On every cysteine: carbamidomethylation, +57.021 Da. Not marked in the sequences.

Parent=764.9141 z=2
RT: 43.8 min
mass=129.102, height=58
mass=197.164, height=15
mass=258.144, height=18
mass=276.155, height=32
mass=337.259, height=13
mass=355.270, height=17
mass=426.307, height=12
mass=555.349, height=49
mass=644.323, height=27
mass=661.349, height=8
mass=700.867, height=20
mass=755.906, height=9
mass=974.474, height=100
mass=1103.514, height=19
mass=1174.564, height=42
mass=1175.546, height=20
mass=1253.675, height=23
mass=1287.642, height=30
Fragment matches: {"y9": 974.474, "y1-H2O": 129.102, "b5": 555.349, "y11": 1174.564, "y2": 276.155, "y12": 1287.642, "y12^2+": 644.323, "b12": 1253.675, "y13^2+": 700.867, "y10": 1103.514, "y2-H2O": 258.144, "b3": 355.270, "b3-H2O": 337.259, "b4": 426.307, "p-H2O^2+": 755.906, "y6": 661.349}
First choice: KLIAEPTDKAADEK
Assignment confidence: 99%
Modified residues: none; Precursor error: -0.5 ppm; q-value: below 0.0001; From protein: Glutamate / aspartate ABC transporter-periplasmic binding protein (gltI, Q88NY2); Residues: 291-304; Protein's organism: Pseudomonas putida; Neutral mass: 1527.814 Da

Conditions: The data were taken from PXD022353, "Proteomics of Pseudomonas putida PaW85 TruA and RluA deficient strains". Species sampled: Pseudomonas putida KT2440. The sample: strain: PaW85 (KT2440 isogenic); material: whole cells; genotype: truA deletion; medium: M9 glucose + casamino acids; time: mid-log phase. Digestion protease: trypsin. Data acquired on LTQ Orbitrap XL.